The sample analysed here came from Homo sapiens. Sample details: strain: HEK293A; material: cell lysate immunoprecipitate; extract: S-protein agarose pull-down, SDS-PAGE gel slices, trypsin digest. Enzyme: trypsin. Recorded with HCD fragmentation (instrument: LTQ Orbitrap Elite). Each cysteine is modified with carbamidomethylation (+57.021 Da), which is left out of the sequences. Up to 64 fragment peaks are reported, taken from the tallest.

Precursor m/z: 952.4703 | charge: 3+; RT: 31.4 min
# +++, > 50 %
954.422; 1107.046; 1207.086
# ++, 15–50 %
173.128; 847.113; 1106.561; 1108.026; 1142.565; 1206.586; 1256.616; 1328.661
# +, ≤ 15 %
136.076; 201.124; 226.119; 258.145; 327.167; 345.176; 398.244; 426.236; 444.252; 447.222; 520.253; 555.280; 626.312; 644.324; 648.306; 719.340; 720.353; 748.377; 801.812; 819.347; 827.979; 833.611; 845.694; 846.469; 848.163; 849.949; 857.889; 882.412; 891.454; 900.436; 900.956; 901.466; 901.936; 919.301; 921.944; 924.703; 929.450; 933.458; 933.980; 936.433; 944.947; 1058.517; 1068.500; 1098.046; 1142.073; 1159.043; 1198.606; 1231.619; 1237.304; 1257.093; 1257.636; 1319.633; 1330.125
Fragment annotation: 520.253 [y6], 648.306 [y8], 719.340 [y9], 882.412 [y10], 1068.500 [y12], 1106.561 [y24²⁺], 1142.073 [y25²⁺], 1206.586 [y26²⁺], 201.124 [b2], 258.145 [b3], 345.176 [b4], 444.252 [b5], 644.324 [b7], 1098.046 [y24-NH3²⁺], 1319.633 [y29-NH3²⁺], 327.167 [b4-H2O], 426.236 [b5-H2O], 555.280 [b6-H2O], 626.312 [b7-H2O], 1257.636 [b13-H2O], 929.450 [b20-NH3²⁺], 173.128 [a2], 136.076 [immonium Y]
Candidate: SLGSVQ(deam)APSYGARPVSSAASVYAGAGGSGSR
Confidence: less likely, 25%
Precursor neutral mass: 2854.389 Da